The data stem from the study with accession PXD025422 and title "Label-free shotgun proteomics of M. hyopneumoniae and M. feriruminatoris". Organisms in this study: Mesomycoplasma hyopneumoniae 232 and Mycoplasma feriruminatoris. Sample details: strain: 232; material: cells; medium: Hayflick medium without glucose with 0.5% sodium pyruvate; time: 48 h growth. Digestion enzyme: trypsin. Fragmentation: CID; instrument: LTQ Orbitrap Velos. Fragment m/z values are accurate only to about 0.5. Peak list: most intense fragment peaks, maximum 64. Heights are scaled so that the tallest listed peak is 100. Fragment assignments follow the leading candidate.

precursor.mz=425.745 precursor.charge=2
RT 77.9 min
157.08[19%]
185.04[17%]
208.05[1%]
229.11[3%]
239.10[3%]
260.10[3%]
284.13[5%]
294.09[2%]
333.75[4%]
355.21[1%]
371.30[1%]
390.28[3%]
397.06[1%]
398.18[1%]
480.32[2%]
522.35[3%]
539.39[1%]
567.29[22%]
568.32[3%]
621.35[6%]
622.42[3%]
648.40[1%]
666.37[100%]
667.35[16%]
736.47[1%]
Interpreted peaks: 666.37 is y5 | 567.29 is y4 | 157.08 is a2 | 185.04 is b2 | 667.35 is y5 isotope | 333.75 is y5++ | 568.32 is y4 isotope | 390.28 is y6++ | 480.32 is y3 | 371.30 is b4
ID: AIVSWFK
Reliability: 0.99
Modified residues: none
Calculated monoisotopic mass: 849.4749 Da
Explained intensity: 85%
Cleavages seen: 4 of 6
Source protein: Uncharacterized protein (mhp279, Q601C3)
Residues: 565-571
Species: Mesomycoplasma hyopneumoniae
Observed mass: 849.475 Da
Order not shown by the fragments: W5-K7